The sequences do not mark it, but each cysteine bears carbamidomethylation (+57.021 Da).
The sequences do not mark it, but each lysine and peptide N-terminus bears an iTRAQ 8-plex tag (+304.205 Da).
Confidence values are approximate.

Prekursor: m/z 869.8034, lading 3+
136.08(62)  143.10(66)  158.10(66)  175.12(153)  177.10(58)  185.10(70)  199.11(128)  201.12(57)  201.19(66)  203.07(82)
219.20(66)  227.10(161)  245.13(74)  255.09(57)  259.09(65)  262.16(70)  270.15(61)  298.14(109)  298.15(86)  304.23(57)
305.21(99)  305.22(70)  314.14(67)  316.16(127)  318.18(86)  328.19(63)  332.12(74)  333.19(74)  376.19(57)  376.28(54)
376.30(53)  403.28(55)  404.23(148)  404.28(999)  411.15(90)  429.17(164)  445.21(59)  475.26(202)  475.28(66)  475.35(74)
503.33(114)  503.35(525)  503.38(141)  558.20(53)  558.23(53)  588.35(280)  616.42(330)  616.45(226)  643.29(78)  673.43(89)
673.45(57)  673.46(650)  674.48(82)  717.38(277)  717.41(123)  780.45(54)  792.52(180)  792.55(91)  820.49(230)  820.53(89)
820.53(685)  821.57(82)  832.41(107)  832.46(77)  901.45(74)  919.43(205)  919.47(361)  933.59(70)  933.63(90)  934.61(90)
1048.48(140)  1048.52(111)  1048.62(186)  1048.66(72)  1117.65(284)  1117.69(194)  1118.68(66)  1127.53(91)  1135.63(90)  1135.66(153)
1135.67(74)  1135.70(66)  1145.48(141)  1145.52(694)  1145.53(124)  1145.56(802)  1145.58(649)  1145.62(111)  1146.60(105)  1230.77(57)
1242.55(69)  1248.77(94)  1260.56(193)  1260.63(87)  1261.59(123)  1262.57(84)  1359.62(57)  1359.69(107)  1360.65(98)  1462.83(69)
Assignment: VVLGFLN(deam)SLVDPESDELAAASR (confidence 0.98)
Monoisotopic mass: 2606.3746 Da | Precursor error: +5.3 ppm | Share of listed intensity explained: 37% | Bond coverage: 20 of 21 | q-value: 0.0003 | Protein match: Protein disulfide-isomerase (Ahy_A08g039303, A0A445BVW9) | Position in protein: 223-244 | Taxon: Arachis hypogaea | Precursor neutral mass: 2606.388 Da | Order not fixed by the main ion series: A20-S21
Peak labels:
* 175.12 = y1
* 245.13 = y2-NH3
* 305.21 = tag ion
* 316.16 = y3-NH3
* 328.19 = LVD internal
* 333.19 = y3
* 376.19 = FLN(deam) internal
* 404.23 = y4
* 404.28 = b1
* 475.26 = y5
* 475.35 = a2
* 503.35 = b2
* 558.20 = PESDE internal
* 588.35 = y6
* 616.42 = b3
* 673.45 = b4
* 717.38 = y7
* 820.53 = b5
* 832.41 = y8
* 901.45 = y9-H2O
* 919.43 = y9
* 933.63 = b6
* 1048.48 = y10
* 1048.62 = b7
* 1117.65 = b8-H2O
* 1127.53 = y11-H2O
* 1135.67 = b8
* 1145.53 = y11
* 1242.55 = y12-H2O
* 1248.77 = b9
* 1260.56 = y12
* 1359.62 = y13
* 1462.83 = b11

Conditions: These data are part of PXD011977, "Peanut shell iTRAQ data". In terms of species, the sample is from Arachis hypogaea. Conditions of this sample: run type: fraction series; material: shell; extract: high-pH reversed-phase peptide fraction; itraq channels: mixed treatment conditions. The proteins underwent trypsin digestion. The spectra were recorded on TripleTOF 5600.